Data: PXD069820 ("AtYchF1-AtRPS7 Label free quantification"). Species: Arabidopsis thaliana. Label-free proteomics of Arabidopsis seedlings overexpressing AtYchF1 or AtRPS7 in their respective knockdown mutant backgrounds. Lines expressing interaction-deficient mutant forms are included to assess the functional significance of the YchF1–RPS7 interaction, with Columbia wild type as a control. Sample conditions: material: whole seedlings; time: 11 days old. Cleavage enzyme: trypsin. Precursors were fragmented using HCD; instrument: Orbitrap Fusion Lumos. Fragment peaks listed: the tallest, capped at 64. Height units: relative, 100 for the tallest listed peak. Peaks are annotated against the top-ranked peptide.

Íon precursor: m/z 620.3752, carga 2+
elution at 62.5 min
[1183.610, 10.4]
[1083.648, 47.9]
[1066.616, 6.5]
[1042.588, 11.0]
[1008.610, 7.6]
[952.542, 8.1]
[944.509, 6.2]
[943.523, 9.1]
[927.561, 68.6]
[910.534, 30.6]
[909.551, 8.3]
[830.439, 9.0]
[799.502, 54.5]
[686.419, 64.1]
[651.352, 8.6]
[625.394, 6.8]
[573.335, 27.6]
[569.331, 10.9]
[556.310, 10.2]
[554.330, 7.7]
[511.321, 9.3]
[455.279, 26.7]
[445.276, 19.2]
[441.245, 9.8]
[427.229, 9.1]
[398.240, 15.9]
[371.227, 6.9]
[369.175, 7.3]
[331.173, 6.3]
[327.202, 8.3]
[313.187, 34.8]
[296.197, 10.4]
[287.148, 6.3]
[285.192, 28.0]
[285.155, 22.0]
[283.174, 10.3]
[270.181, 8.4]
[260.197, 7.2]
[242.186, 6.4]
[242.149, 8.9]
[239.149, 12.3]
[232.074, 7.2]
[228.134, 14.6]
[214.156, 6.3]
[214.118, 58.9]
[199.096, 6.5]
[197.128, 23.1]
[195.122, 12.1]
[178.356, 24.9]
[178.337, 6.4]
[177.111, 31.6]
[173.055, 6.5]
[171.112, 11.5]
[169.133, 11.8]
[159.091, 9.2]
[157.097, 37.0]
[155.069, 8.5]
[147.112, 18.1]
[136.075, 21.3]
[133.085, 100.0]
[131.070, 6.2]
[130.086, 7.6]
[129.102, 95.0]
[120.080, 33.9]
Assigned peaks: 147.112 y1 +K; 260.197 y2 +L; 445.276 y4 +NA; 573.335 y5 +Q; 686.419 y6 +I; 799.502 y7 +I; 927.561 y8 +Q; 1083.648 y10 +GV; 157.097 b1 +(carb)-I; 214.118 b2 +G; 313.187 b3 +V; 441.245 b4 +Q; 554.330 b5 +I; 130.086 y1-17; 242.186 y2-18; 556.310 y5-17; 910.534 y8-17; 1066.616 y10-17; 129.102 a1; 285.192 a3; 214.156 QI-28 internal; 228.134 VQ internal; 242.149 QI internal; 285.155 GVQ internal; 398.240 GVQI internal; 427.229 IQNA internal
What it could be:
1. (carb)-IGVQIIQNALK (confidence 0.90)
Modifications: carbamylation on the N-terminus; Molecular formula: C55H98N16O16; Intensity explained: 58%; Residues the ladder does not order: N8-A9